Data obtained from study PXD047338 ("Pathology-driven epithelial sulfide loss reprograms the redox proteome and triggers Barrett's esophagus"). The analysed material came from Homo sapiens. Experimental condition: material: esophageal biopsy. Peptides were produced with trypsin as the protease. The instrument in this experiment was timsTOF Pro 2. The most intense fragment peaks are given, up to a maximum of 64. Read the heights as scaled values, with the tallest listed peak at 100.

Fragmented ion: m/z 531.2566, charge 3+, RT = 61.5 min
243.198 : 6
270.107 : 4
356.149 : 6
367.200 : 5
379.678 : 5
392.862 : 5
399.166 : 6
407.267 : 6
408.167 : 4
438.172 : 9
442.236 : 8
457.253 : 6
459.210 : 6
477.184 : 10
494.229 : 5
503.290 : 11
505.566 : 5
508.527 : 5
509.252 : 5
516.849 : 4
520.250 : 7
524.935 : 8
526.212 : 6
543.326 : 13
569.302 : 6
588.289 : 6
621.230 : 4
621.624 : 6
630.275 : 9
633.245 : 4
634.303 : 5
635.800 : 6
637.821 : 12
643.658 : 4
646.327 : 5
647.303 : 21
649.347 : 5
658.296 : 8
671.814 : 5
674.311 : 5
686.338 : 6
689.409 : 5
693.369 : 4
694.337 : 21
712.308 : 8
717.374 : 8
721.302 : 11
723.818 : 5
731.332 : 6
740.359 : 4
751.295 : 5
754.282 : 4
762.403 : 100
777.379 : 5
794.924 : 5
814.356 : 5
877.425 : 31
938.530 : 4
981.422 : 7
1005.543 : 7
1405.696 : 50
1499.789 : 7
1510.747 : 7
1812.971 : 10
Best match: WNATNKDPEELFK
P(correct): 0.90
Other possibilities: none found
Mods: none
Calculated mass: 1590.7678 Da
Precursor error: -12.5 ppm
Intensity explained: 39%
Bond coverage: 6 of 12
Stretches of unproven order: A3-N5, P8-E10, L11-K13
Explained peaks:
407.27  y3
637.82  y11-NH3++
646.33  y11++
694.34  y12-H2O++
762.40  y6
877.43  y7
1005.54  y8
1405.70  y12